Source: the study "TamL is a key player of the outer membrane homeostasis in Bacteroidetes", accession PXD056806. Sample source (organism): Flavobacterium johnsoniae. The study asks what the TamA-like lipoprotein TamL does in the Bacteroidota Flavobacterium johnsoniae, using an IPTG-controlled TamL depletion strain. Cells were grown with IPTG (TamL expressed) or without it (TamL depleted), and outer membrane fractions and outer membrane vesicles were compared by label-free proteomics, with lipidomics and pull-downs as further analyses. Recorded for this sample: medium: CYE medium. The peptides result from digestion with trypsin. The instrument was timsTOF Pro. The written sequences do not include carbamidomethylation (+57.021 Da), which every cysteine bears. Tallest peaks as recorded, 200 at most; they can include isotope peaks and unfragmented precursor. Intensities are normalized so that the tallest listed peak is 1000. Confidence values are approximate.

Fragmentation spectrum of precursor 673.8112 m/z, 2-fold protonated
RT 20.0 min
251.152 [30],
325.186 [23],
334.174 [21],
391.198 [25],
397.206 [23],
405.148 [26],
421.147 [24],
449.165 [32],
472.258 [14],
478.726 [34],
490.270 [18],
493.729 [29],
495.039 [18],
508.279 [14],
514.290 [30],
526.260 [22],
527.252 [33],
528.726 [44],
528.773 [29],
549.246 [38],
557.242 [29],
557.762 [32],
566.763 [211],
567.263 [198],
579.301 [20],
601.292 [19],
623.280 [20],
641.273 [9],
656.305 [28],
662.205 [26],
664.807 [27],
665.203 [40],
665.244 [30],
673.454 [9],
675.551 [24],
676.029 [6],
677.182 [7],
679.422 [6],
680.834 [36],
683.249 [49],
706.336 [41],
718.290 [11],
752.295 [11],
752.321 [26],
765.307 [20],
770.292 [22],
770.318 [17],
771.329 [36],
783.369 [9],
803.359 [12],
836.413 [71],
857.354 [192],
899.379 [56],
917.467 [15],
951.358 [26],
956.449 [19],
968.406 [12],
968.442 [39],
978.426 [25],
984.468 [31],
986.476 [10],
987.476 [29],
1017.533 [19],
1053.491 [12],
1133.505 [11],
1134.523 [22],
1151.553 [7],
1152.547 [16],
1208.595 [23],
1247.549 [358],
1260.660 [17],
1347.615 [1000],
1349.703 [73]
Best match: VDFKSEDYESK
Confidence: 0.99
PTMs: none; Calculated mass: 1345.6038 Da; Precursor mass error: +3.0 ppm; Explained intensity: 35%; Bond coverage: 7 of 10; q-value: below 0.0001; Stretches of unproven order: F3-K4, Y8-E9, S10-K11
Peak labels:
1247.549,y10
566.763,y9(2+)
567.263,y9(2+) isotope
857.354,y7
706.336,b6
557.762,y9-H2O(2+)
557.242,b9(2+)
664.807,p-H2O(2+)
752.321,y6-H2O
391.198,int. DFK
526.260,y4
334.174,a3
623.280,y5-H2O
490.270,b4
770.318,y6
472.258,b4-H2O
803.359,b7-H2O
968.406,y8-NH3
641.273,y5